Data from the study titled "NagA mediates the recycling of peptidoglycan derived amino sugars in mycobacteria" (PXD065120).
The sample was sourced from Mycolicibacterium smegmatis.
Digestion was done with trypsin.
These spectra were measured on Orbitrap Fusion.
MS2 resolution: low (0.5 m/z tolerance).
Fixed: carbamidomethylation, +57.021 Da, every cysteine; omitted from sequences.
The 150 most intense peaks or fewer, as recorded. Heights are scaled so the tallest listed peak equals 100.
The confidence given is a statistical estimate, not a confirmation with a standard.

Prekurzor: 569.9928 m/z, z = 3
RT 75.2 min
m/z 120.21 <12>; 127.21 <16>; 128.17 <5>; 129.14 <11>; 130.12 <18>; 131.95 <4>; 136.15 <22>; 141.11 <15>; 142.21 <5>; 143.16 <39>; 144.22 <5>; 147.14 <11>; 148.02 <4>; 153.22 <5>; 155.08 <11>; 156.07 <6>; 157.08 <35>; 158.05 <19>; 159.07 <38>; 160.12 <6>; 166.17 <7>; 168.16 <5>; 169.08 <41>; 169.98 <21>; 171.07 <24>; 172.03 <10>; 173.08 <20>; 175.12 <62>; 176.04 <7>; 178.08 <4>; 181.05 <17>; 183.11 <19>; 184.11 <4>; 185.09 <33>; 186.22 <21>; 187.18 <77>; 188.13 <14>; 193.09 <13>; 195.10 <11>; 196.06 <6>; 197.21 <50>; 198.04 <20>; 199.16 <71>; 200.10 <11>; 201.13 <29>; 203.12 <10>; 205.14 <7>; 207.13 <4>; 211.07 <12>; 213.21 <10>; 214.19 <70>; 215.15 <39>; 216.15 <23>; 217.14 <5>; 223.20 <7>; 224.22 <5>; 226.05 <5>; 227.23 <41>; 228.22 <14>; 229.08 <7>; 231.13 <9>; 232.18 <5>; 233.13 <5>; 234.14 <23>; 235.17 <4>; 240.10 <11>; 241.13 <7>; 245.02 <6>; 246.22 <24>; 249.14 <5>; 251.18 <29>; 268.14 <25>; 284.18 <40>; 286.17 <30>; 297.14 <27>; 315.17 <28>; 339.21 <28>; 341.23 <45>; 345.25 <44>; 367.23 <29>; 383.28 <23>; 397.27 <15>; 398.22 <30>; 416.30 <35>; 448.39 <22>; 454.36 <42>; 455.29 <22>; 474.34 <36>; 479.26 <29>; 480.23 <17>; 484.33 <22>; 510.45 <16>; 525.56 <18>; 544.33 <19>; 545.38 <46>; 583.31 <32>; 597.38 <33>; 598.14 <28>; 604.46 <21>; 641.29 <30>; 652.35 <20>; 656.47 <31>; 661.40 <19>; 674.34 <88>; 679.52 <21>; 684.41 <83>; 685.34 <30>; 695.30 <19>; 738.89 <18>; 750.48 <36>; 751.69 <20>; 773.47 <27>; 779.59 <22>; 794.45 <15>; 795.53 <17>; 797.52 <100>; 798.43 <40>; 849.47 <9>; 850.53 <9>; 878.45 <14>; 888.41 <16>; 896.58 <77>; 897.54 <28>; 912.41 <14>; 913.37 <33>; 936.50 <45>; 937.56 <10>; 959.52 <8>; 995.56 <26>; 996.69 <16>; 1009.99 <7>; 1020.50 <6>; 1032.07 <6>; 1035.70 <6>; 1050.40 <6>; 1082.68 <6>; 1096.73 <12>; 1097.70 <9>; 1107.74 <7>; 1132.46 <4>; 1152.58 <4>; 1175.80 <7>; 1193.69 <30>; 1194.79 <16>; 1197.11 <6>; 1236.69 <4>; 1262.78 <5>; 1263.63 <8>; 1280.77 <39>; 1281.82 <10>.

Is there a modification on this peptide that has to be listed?
Negative.

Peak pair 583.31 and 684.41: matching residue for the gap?
Difference 101.10, in line with threonine (T) (residue mass 101.05).

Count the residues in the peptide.
Its length is 16 residues.

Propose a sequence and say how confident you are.
1. VNTISPTVVLTELGHK 99%

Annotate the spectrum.
y1 147.14
y2 284.18
y3 341.23
y4 454.36
y5 583.31
y6 684.41
y7 797.52
y8 896.58
y9 995.56
y10 1096.73
y11 1193.69
y11++ 597.38
y12 1280.77
y12++ 641.29
b2 214.19
b3 315.17
y1-H2O 129.14
y1-NH3 130.12
y12-H2O 1262.78
b8-H2O 794.45
b11-H2O 1107.74
b12-H2O 1236.69
y6 iso1 685.34
y7 iso1 798.43
y8 iso1 897.54
y9 iso1 996.69
y10 iso1 1097.70
y11 iso1 1194.79
y12 iso1 1281.82